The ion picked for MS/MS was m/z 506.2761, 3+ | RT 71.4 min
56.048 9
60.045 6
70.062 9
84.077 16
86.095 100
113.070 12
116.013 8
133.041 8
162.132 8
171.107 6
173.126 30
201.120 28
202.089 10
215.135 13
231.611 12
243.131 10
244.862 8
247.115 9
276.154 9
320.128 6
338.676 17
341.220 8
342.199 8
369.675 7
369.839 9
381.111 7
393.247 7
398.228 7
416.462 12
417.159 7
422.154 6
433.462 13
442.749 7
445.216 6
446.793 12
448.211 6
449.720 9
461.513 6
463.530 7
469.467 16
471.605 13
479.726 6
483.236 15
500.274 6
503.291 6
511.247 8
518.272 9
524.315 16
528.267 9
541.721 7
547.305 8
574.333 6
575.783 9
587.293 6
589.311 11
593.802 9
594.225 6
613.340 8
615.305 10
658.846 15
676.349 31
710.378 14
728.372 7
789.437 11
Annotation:
- y5, 676.349
- y5²⁺, 338.676
- y6, 789.437
- b5, 615.305
- b6, 728.372
- y7-H2O²⁺, 442.749
- b6-H2O, 710.378
- p-H2O³⁺, 500.274
- internal NIL, 341.220
- imm(L/I), 86.095
Assignment: TGWRNILDC(+57.02)ILR - 75%

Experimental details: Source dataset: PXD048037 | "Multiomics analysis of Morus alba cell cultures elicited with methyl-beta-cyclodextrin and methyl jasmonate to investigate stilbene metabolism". The specimen is from Morus alba. Lyophilized cells washed, phenol protein extraction, methanol/ammonium acetate precipitation, trypsin digestion, C18 cleanup; Agilent 1290 UHPLC with AdvanceBio Peptide mapping column, 3-40% ACN gradient, 6550 iFunnel Q-TOF, Auto MS/MS top 20, label-free. The protease here was trypsin. Mass spectrometer: 6550 iFunnel Q-TOF LC/MS. Fragmentation method: CID.